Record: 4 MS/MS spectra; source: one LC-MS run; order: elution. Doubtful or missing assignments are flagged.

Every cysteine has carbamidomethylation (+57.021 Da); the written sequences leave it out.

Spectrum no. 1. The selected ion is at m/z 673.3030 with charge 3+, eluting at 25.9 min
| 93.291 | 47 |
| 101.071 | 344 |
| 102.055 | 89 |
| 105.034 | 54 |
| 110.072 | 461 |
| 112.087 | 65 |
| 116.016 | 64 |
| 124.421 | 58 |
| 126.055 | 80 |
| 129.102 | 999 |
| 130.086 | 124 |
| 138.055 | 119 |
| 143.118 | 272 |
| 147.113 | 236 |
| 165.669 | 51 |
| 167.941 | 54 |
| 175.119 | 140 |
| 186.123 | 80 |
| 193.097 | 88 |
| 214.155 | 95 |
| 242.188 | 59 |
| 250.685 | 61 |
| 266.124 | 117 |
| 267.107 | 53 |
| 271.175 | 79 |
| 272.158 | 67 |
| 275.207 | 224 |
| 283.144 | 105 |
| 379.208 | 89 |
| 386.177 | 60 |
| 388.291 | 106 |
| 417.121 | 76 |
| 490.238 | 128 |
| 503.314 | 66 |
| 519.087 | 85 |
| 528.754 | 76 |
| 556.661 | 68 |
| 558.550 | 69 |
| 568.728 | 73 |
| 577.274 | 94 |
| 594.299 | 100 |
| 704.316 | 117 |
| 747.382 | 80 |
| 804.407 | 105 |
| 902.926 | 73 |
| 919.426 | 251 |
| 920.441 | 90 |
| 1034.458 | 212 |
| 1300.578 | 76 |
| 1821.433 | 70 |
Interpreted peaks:
ion	m/z
a1	101.071
imm(E)	102.055
imm(H)	110.072
y1-H2O	129.102
y1-NH3	130.086
y1	147.113
a2	214.155
internal LK	242.188
internal HQ	266.124
y2	275.207
b3	379.208
y3	388.291
internal DDGE	417.121
b4-NH3	490.238
y4	503.314
b5-NH3	577.274
b5	594.299
y6	747.382
y7	804.407
y8	919.426
y9	1034.458
Sequence: QLHQSCQTDDGEDDLKK picked at isotope +1 (90%)
Formula: C80H129N25O34S
Species: Homo sapiens
Residues whose order the peaks leave open: Q1-H3, Q4-S5, C6-T8, E12-D13

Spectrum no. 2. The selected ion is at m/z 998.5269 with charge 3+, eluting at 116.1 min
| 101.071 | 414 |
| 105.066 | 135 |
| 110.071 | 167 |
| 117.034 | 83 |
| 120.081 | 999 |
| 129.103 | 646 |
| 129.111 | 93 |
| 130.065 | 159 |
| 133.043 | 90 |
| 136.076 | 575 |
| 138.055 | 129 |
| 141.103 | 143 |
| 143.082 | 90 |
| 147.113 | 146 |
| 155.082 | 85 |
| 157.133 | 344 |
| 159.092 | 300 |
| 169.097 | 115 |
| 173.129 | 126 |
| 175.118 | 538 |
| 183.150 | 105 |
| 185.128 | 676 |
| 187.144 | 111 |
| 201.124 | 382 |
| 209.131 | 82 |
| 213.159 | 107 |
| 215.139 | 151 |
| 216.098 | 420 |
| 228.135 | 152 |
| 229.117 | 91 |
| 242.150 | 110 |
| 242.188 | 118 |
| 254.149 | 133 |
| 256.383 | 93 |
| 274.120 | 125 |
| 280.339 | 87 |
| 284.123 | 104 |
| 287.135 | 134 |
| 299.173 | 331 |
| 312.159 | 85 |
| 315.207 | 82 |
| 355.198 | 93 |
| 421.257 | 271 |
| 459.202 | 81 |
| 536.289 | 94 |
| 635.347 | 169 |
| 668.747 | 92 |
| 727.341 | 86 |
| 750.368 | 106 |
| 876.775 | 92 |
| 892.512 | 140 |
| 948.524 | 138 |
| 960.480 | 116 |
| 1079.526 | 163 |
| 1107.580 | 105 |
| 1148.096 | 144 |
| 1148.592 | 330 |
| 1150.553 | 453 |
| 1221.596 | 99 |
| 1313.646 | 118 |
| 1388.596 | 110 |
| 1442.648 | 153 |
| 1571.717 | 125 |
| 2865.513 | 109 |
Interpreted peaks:
ion	m/z
imm(Q)	101.071
imm(F)	120.081
imm(Y)	136.076
a2	157.133
y1	175.118
b2	185.128
internal EV-CO	201.124
internal VL	213.159
internal SQ	216.098
internal NI	228.135
internal EV	229.117
internal LK	242.188
b3-H2O	254.149
internal ASQ	287.135
internal ANI	299.173
y3	421.257
y4	536.289
y5	635.347
y6	750.368
b18-H2O^2	948.524
y8-H2O	960.480
y9	1079.526
y20^2	1148.096
y20^2 13C	1148.592
y10	1150.553
y11	1313.646
Sequence: LASQANIAQVLAELKEYATEVDVDFVR picked at isotope +1 (80%) / anything else (20%)

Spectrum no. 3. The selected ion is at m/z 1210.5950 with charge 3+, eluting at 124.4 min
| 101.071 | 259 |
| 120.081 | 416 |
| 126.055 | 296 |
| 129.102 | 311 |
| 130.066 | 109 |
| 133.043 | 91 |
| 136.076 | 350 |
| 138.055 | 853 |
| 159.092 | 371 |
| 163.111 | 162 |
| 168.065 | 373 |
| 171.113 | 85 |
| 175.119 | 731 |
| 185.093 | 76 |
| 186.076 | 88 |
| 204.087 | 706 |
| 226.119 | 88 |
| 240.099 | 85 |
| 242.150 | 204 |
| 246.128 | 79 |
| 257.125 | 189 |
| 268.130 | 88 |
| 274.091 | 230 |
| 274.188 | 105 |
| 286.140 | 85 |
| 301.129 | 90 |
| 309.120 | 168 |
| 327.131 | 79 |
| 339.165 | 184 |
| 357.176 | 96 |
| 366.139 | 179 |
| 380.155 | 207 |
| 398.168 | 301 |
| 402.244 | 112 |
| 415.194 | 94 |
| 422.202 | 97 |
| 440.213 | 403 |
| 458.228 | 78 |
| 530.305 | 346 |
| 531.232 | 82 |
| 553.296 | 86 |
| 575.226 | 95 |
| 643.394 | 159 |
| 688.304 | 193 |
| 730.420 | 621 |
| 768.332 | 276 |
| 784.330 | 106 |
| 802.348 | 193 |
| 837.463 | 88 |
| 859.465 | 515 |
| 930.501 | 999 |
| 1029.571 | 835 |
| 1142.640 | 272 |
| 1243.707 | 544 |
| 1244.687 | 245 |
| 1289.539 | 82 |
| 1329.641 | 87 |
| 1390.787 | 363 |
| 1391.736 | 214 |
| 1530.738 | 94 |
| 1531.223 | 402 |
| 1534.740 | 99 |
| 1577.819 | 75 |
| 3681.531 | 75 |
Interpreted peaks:
ion	m/z
a1	101.071
imm(F)	120.081
imm(C(cam))	133.043
imm(W)	159.092
internal IG	171.113
y1	175.119
b2-NH3	240.099
internal QL	242.150
b2	257.125
y2	274.188
internal NW	301.129
b3-NH3	327.131
internal LDQ	357.176
b4-NH3	398.168
y3	402.244
b4	415.194
internal ESLQ	458.228
y4	530.305
b5	575.226
y5	643.394
b6	688.304
y6	730.420
b8	802.348
y7	859.465
y8	930.501
y9	1029.571
y10	1142.640
y11	1243.707
y12	1390.787
Sequence: QQSACIGGPPNACLDQLQNWFTIVAESLQQVR picked at isotope +1 (85%) / anything else (15%)
Formula: C156H246N46O50S2
Species: Homo sapiens
Residues whose order the peaks leave open: S3-A4, P9-W20

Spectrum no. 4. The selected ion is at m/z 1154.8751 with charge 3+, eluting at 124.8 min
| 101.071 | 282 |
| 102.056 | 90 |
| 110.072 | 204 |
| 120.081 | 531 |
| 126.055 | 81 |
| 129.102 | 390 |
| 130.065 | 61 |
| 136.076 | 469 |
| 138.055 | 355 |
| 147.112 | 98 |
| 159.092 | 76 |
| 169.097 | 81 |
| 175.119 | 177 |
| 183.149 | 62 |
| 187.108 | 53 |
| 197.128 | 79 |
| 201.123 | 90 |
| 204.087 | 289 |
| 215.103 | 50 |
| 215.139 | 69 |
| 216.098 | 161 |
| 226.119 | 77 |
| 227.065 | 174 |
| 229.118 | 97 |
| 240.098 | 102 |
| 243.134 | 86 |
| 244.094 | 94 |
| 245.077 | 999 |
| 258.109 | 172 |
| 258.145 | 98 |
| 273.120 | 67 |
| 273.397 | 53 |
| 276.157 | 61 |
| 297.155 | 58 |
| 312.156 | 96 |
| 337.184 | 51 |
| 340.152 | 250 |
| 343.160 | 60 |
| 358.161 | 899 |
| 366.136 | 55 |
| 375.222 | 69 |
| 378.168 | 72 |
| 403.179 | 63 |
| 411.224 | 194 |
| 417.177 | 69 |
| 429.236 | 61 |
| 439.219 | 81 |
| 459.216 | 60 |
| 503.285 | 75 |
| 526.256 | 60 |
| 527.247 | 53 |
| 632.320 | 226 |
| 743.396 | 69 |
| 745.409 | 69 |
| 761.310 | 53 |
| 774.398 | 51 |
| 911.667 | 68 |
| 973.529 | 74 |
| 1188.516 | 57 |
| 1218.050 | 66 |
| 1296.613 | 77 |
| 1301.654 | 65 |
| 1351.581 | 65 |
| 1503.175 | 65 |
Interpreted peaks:
ion	m/z
imm(Q)	101.071
a1	102.056
imm(H)	110.072
imm(F)	120.081
y1-H2O	129.102
y1	147.112
internal VS-H2O	169.097
internal VS	187.108
internal TI-H2O	197.128
internal DL-CO	201.123
internal TI	215.139
internal SQ	216.098
b2-H2O	227.065
internal DL	229.118
internal EQ-H2O	240.098
internal IE	243.134
b2	245.077
internal EQ	258.109
y2-H2O	258.145
internal SQG	273.120
y2	276.157
b3-H2O	340.152
b3	358.161
y3	375.222
internal FTE	378.168
b4-H2O	439.219
y4	503.285
b5-H2O	526.256
y5	632.320
y6	745.409
y8	973.529
y25^2	1503.175
Sequence: EDLVSQGFTEFTIEDFHNTFMDLIEQVEK picked at isotope +1 (85%) / anything else (15%)
Formula: C155H229N35O53S
Species: Homo sapiens
Residues whose order the peaks leave open: E1-D2, S5-M21, D22-L23

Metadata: Source organism: Homo sapiens. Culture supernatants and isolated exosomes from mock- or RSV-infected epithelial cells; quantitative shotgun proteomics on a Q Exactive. Recorded for this sample: material: exosomes. The proteins were cleaved with trypsin. Fragmentation | HCD.